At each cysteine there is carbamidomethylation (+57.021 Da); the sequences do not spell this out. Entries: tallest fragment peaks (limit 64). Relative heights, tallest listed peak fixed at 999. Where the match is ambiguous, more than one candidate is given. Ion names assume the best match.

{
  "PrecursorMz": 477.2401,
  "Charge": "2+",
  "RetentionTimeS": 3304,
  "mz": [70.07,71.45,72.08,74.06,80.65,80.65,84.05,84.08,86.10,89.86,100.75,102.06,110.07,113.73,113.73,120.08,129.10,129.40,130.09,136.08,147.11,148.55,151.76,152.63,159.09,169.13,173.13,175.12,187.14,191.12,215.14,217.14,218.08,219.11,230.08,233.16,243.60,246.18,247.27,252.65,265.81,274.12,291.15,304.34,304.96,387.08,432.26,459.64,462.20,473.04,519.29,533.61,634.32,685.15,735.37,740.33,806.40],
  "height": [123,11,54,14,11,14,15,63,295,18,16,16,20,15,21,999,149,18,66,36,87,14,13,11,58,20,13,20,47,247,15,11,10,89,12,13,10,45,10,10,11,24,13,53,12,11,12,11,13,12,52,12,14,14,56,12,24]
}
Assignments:
147.11 → y(1)
246.18 → y(2)
432.26 → y(3)
519.29 → y(4)
634.32 → y(5)
735.37 → y(6)
806.40 → y(7)
219.11 → b(2)
129.10 → y(1)-H2O
130.09 → y(1)-NH3
191.12 → a(2)
274.12 → int SW
72.08 → Imm-V
74.06 → Imm-T
84.08 → Imm-K-NH3
120.08 → Imm-F
159.09 → Imm-W
Leading candidate: FATDSWVK
Estimated confidence: confident, 99%
Lower-ranked matches: none in contention
Chemical formula: C45H64N10O13 | Backbone bonds with an ion: 7 of 7 | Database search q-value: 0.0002 | Observed mass: 952.466 Da

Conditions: Digested with trypsin. Instrument = Q Exactive.